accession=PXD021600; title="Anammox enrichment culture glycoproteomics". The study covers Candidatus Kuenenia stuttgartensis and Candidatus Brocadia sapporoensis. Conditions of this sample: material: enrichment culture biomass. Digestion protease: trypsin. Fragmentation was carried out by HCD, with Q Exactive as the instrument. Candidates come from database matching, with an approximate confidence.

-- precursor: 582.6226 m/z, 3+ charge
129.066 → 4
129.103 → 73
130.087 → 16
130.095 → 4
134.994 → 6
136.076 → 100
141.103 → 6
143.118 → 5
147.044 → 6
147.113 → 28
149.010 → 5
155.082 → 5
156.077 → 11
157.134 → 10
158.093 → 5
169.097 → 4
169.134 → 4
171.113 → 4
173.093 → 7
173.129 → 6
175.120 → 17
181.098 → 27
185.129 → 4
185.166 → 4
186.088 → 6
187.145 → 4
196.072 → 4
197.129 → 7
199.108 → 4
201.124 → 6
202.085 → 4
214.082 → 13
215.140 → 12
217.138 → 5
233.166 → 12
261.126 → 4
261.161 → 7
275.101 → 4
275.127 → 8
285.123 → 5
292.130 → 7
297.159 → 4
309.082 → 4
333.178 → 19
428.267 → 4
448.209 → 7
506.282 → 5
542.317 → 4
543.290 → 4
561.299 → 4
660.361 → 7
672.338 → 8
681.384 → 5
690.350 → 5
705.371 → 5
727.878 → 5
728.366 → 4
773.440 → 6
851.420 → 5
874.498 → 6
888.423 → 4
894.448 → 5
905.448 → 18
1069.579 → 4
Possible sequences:
1. YQGGSNAGHTIVIDGEK	confident
Modifications: none | Elemental formula: C74H116N22O27 | Explained intensity: 49% | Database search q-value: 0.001 | Protein: Adenylosuccinate synthetase (purA, Q1PYE7) | Organism: Kuenenia stuttgartiensis
Assignments:
m/z 147.113: y1
m/z 333.178: y3
m/z 448.209: y4
m/z 660.361: y6
m/z 773.440: y7
m/z 874.498: y8
m/z 506.282: y9(2+)
m/z 727.878: y15(2+)
m/z 292.130: b2
m/z 129.103: y1-H2O
m/z 130.087: y1-NH3
m/z 543.290: y5-H2O
m/z 561.299: y11-H2O(2+)
m/z 690.350: y14-H2O(2+)
m/z 275.101: b2-NH3
m/z 202.085: internal-GGS
m/z 136.076: Imm-Y